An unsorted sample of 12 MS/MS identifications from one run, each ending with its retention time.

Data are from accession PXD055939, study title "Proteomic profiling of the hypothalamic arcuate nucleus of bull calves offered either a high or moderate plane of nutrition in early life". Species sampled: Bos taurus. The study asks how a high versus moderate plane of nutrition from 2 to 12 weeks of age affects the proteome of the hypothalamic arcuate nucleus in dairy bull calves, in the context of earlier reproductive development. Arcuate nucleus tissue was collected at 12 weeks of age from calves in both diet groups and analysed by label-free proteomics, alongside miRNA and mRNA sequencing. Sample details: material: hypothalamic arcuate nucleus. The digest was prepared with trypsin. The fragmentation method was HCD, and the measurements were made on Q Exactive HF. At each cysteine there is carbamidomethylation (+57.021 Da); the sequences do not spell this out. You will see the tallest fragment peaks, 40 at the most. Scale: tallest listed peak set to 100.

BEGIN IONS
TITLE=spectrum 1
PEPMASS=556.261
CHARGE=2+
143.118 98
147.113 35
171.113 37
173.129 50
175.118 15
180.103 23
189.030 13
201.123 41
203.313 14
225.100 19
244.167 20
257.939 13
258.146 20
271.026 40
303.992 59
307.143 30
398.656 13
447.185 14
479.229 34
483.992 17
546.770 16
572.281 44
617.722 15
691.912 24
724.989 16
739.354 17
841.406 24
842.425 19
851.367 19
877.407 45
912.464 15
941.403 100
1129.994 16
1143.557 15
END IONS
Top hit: AVSDM(+15.99)LTACK (confidence 99%)
Fragment annotation: 143.12 [a2]; 147.11 [y1]; 171.11 [b2]; 258.15 [b3]; 307.14 [y2]; 479.23 [y4]; 739.35 [y6]; 877.41 [y8-CH4SO]; 941.40 [y8]
Eluted at 28.2 min

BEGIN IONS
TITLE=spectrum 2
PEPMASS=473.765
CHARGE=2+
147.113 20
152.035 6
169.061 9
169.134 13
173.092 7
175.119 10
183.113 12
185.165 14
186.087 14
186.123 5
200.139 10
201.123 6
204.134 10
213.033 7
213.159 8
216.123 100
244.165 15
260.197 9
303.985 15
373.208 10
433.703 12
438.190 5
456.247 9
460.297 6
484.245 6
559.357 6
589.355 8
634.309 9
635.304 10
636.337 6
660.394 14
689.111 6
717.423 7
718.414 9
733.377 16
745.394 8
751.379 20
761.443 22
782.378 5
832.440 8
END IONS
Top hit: GQTAESLLK (confidence 99%)
Fragment annotation: 147.11 [y1]; 169.06 [b2-NH3]; 186.09 [b2]; 260.20 [y2]; 589.36 [y5]; 660.39 [y6]; 761.44 [y7]
Eluted at 38.1 min

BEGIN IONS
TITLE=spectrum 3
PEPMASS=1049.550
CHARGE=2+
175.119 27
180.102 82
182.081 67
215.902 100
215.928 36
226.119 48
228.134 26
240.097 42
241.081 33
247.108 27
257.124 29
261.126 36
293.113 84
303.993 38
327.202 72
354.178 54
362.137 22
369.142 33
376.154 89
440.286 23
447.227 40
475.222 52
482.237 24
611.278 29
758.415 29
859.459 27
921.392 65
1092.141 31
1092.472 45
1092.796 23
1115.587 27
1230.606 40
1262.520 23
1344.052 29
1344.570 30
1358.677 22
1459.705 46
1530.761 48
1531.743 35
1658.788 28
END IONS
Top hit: VINIQATQDQQTNQELVR (confidence 99%)
Fragment annotation: 175.12 [y1]; 327.20 [b3]; 440.29 [b4]; 758.42 [y6]; 859.46 [y7]; 1115.59 [y9]; 1230.61 [y10]; 1358.68 [y11]; 1459.71 [y12]; 1530.76 [y13]; 1658.79 [y14]
Eluted at 54.4 min

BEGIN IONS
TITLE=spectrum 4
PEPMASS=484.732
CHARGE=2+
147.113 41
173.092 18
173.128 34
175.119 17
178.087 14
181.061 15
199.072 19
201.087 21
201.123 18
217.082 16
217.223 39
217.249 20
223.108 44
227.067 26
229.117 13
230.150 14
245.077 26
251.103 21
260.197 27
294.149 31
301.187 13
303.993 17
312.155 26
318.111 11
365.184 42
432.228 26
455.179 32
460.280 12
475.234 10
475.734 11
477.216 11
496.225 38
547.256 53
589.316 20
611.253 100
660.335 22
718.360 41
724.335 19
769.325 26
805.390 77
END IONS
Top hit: YSEEAELK (confidence 99%)
Fragment annotation: 147.11 [y1]; 223.11 [a2]; 251.10 [b2]; 260.20 [y2]; 460.28 [y4]; 475.73 [precursor-H2O^2+]; 589.32 [y5]; 718.36 [y6]; 805.39 [y7]
Probably mixed in: EDIDMAM(+15.99)K, 2+, precursor 484.71. Ions: 245.08 [b2]; 294.15 [y2]; 365.18 [y3]; 496.23 [y4]; 611.25 [y5]; 724.34 [y6]
Eluted at 25.8 min

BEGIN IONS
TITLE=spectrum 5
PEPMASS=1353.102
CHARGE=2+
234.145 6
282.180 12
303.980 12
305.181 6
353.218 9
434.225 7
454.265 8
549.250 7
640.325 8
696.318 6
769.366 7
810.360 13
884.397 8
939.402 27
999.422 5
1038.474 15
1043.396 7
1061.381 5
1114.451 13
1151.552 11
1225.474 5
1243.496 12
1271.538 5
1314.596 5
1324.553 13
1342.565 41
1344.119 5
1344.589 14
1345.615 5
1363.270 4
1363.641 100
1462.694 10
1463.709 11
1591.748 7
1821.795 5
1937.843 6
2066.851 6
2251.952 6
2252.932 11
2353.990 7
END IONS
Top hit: APLATGEEDDDEVPDLVENFDEASK (confidence 98%)
Fragment annotation: 234.15 [y2]; 282.18 [b3]; 305.18 [y3]; 353.22 [b4]; 434.23 [y4]; 454.27 [b5]; 549.25 [y5]; 640.33 [b7]; 696.32 [y6]; 769.37 [b8]; 810.36 [y7]; 884.40 [b9]; 939.40 [y8]; 999.42 [b10]; 1038.47 [y9]; 1114.45 [b11]; 1151.55 [y10]; 1225.47 [b12-H2O]; 1243.50 [b12]; 1324.55 [b13-H2O]; 1342.57 [b13]; 1344.59 [precursor-NH3^2+]; 1345.62 [y12-H2O]; 1363.64 [y12]; 1462.69 [y13]; 1463.71 [y13 isotope]; 1591.75 [y14]; 1821.80 [y16]; 2251.95 [y20]
Eluted at 89.5 min

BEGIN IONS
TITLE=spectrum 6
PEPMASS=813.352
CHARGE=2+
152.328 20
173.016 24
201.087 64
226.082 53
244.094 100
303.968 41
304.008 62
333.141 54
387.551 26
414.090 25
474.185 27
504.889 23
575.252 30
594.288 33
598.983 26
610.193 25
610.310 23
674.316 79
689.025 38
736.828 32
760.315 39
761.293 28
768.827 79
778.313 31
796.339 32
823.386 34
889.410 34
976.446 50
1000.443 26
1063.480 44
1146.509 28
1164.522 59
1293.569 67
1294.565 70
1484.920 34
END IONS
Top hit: KPDSM(+15.99)VTNSSTENEA (confidence 99%)
Fragment annotation: 201.09 [y2-H2O]; 226.08 [int(EN-H2O)]; 244.09 [int(EN)]; 333.14 [y3]; 474.19 [int(TENE)]; 575.25 [b5]; 674.32 [b6]; 760.32 [b14-NH3^2+]; 768.83 [b14^2+]; 889.41 [b8]; 976.45 [b9]; 1063.48 [b10]; 1146.51 [b11-H2O]; 1164.52 [b11]; 1293.57 [b12]; 1294.57 [b12 isotope]
Eluted at 17.2 min

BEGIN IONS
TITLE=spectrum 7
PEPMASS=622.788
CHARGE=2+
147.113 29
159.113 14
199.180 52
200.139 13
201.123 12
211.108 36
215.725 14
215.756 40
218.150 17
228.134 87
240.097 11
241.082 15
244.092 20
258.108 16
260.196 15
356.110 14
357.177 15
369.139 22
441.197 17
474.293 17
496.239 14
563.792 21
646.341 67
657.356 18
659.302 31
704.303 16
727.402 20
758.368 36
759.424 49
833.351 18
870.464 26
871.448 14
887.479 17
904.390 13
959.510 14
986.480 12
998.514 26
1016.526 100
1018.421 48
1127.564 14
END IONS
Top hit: EEDIVYYDAK (confidence 99%)
Fragment annotation: 147.11 [y1]; 200.14 [y2-H2O]; 201.12 [y2-NH3]; 218.15 [y2]; 241.08 [b2-H2O]; 356.11 [b3-H2O]; 496.24 [y4]; 659.30 [y5]; 758.37 [y6]; 871.45 [y7]; 986.48 [y8]
Probably mixed in: LINAEYACYK, 2+, precursor 622.80. Ions: 704.30 [y5]; 833.35 [y6]; 904.39 [y7]; 1018.42 [y8]
Eluted at 45.3 min

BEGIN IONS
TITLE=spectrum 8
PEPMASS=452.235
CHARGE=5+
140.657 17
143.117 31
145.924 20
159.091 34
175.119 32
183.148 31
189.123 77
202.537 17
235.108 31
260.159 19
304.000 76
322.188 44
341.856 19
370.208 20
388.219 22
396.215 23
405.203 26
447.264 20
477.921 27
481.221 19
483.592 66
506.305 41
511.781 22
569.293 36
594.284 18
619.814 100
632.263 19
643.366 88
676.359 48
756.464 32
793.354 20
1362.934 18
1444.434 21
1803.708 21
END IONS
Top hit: NQHTLSQPLTDEHLHALFR (confidence 99%)
Fragment annotation: 175.12 [y1]; 322.19 [y2]; 405.20 [b7^2+]; 447.26 [y7^2+]; 481.22 [b4]; 483.59 [y12^3+]; 506.31 [y4]; 511.78 [y8^2+]; 569.29 [y9^2+]; 619.81 [y10^2+]; 643.37 [y5]; 676.36 [y11^2+]; 756.46 [y6]
Eluted at 70.2 min

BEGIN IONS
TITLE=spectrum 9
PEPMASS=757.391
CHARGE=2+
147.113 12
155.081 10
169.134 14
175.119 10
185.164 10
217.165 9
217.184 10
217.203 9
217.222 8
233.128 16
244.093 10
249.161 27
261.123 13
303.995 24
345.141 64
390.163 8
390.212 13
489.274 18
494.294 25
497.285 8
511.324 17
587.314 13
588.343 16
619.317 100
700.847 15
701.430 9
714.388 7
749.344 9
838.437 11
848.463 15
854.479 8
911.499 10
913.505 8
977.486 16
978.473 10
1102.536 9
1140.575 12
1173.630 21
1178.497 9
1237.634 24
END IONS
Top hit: IYPYEM(+15.99)LVVTNR (confidence 99%)
Fragment annotation: 175.12 [y1]; 249.16 [a2]; 390.16 [int(PYE)]; 390.21 [y3]; 489.27 [y4]; 587.31 [y10-CH4SO^2+]; 588.34 [y5]; 619.32 [y10^2+]; 700.85 [y11^2+]; 701.43 [y6]; 848.46 [y7]; 913.51 [y8-CH4SO]; 1140.58 [y9]; 1173.63 [y10-CH4SO]; 1237.63 [y10]
Eluted at 71.2 min

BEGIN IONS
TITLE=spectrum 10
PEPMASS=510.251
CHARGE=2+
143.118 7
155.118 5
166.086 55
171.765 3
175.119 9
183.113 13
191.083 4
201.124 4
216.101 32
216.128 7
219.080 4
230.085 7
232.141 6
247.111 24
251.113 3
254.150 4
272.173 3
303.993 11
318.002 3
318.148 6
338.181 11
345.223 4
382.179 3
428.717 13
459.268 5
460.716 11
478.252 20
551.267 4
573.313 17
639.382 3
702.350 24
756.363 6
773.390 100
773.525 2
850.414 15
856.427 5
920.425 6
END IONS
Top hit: VM(+15.99)AENNLGR (confidence 99%)
Fragment annotation: 175.12 [y1]; 183.11 [b2-CH4SO]; 191.08 [int(M(+15.99)A-CO)]; 219.08 [int(M(+15.99)A)]; 232.14 [y2]; 247.11 [b2]; 254.15 [b3-CH4SO]; 318.15 [b3]; 345.22 [y3]; 428.72 [y8-CH4SO^2+]; 459.27 [y4]; 460.72 [y8^2+]; 478.25 [precursor-CH4SO^2+]; 573.31 [y5]; 702.35 [y6]; 756.36 [y7-NH3]; 773.39 [y7]; 856.43 [y8-CH4SO]; 920.43 [y8]
Eluted at 19.4 min

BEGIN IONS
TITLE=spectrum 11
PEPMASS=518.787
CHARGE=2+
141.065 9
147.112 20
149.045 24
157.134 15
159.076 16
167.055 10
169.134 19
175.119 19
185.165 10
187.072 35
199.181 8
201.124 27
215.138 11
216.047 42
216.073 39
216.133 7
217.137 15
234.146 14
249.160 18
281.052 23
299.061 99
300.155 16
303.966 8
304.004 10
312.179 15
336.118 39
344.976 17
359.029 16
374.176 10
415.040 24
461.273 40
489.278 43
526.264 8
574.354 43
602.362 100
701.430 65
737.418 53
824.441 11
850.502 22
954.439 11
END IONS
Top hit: GELYIGGLSK (confidence 99%)
Fragment annotation: 147.11 [y1]; 159.08 [a2]; 187.07 [b2]; 216.13 [y2-H2O]; 234.15 [y2]; 300.16 [b3]; 461.27 [y5]; 574.35 [y6]; 737.42 [y7]; 850.50 [y8]
Eluted at 58.8 min

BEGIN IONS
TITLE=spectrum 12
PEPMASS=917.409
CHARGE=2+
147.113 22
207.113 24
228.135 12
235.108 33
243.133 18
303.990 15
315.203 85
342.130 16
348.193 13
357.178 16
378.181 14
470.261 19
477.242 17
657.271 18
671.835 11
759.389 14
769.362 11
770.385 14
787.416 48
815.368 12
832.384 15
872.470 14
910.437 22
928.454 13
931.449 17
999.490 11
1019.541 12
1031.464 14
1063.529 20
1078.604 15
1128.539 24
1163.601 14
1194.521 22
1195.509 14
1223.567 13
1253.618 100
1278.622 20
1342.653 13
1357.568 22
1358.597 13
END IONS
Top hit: SFLEYYDFYEVACK (confidence 99%)
Fragment annotation: 147.11 [y1]; 207.11 [a2]; 235.11 [b2]; 348.19 [b3]; 378.18 [y3]; 477.24 [b4]; 769.36 [y6]; 1031.46 [y8]; 1194.52 [y9]; 1357.57 [b10]
Eluted at 97.3 min